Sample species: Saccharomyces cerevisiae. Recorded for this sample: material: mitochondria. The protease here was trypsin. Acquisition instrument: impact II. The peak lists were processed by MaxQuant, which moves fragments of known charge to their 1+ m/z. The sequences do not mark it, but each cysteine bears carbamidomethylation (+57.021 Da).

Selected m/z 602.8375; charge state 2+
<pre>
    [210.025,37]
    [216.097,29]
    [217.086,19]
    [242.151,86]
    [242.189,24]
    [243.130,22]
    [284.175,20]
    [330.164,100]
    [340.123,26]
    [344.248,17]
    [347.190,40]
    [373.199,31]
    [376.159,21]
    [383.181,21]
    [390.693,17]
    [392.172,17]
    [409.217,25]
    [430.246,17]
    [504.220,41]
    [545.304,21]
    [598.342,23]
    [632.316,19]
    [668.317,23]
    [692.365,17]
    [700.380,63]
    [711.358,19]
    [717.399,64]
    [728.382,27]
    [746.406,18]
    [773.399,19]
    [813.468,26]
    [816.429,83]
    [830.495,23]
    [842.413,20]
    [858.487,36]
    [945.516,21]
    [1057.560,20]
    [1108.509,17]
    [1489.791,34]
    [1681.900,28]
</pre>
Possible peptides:
- IKQNNFLSQL (confidence 99%)
PTMs: none
Formula: C54H89N15O16
Calculated mass: 1203.6612 Da
Cleavages seen: 5 of 9
Protein's organism: Saccharomyces cerevisiae
Precursor neutral mass: 1203.660 Da
Stretches of unproven order: I1-K2, Q3-N5, Q9-L10
What each peak is: 242.151 y(2)-H2O, 242.189 b(2), 243.130 y(2)-NH3, 330.164 y(3)-NH3, 347.190 y(3), 373.199 b(6)^2, 504.220 int(QNNF), 598.342 b(5), 728.382 b(6)-NH3, 830.495 a(7), 858.487 b(7), 945.516 b(8)